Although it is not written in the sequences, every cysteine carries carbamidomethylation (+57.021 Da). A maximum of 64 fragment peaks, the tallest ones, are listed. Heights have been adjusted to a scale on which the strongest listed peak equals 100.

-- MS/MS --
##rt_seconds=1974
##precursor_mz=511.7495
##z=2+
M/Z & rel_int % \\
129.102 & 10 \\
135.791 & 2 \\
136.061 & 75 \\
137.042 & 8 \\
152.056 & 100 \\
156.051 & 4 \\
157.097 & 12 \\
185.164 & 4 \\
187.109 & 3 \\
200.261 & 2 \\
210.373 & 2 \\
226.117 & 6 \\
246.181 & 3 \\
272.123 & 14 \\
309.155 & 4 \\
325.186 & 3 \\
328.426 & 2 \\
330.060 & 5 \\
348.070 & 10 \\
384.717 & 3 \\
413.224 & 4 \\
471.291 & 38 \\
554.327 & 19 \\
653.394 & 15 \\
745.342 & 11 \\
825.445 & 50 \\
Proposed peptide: VGDVT(+79.97)PQVK - almost certain, 99%
Modified residues: phosphorylation on T5; Calculated monoisotopic mass: 1021.4845 Da; Precursor mass error: -0.1 ppm; Intensity explained: 43%; Cleavages seen: 4 of 8; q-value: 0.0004; Observed mass: 1021.484 Da; Residues the ladder does not order: V1-G2, V4-T5, P6-Q7, V8-K9
Fragment matches: a2 129.10, b2 157.10, int PQ 226.12, y2 246.18, b3 272.12, int PQV 325.19, y7-H3PO4++ 384.72, y8-H3PO4++ 413.22, y4 471.29, y5-H3PO4 554.33, y6-H3PO4 653.39, y8-H3PO4 825.45

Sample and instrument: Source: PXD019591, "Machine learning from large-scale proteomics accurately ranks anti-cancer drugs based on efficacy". The sample analysed here came from Homo sapiens. Recorded for this sample: material: cancer cell line. Enzyme: trypsin. Instrument | Q Exactive Plus.